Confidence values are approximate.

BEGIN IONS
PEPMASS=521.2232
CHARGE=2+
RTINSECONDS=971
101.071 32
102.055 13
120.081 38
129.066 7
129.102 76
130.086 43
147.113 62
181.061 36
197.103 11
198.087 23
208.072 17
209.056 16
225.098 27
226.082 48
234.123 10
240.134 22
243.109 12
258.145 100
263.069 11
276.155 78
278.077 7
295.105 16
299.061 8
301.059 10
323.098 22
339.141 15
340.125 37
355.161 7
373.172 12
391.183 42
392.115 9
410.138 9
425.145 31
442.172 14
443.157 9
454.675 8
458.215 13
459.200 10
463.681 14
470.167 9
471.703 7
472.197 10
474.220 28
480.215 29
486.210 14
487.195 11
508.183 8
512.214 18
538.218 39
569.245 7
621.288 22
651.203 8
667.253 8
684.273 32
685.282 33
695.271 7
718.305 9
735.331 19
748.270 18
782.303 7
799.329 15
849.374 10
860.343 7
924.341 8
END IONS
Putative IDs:
  QNNFM[Oxidation]DEK	0.90
Elemental formula: C42H64N12O17S
Mass error: +8.2 ppm
Backbone bonds with an ion: 6 of 7
Neutral mass: 1040.432 Da
Order not shown by the fragments: Q1-N2
What each peak is: y1 = 147.113, y2 = 276.155, y3 = 391.183, y4 = 538.218, y5 = 685.282, y6 = 799.329, b2 = 243.109, y1-H2O = 129.102, y1-NH3 = 130.086, y2-H2O = 258.145, y3-H2O = 373.172, y4-CH4SO = 474.220, y5-CH4SO = 621.288, y6-CH4SO = 735.331, y6-NH3 = 782.303, y7-CH4SO = 849.374, b2-H2O = 225.098, b2-NH3 = 226.082, b3-H2O = 339.141, b3-NH3 = 340.125, b4-H2O = 486.210, b4-NH3 = 487.195, b6-H2O = 748.270, a1 = 101.071, parent-H2O++ = 512.214, internal M[Oxidation]D = 263.069, internal M[Oxidation]DE = 392.115, internal FM[Oxidation]D = 410.138, imm. E = 102.055, imm. F = 120.081

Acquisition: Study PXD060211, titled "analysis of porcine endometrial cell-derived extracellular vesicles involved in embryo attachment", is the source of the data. Organism(s): Sus scrofa domesticus. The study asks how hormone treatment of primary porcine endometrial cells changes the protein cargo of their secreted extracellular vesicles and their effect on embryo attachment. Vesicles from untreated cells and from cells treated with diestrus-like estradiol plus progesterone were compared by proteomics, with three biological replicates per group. EVs isolated from serum-free conditioned medium of primary endometrial cells; proteins separated by 12.5% SDS-PAGE, in-gel trypsin digestion; nano-RP C18 LC (100 min gradient) on Q Exactive Plus, DDA; emPAI quantification. Sample details: strain: primary endometrial cells; material: extracellular vesicles from cell culture medium; medium: DMEM without fetal bovine serum. Proteins were subjected to digestion with trypsin.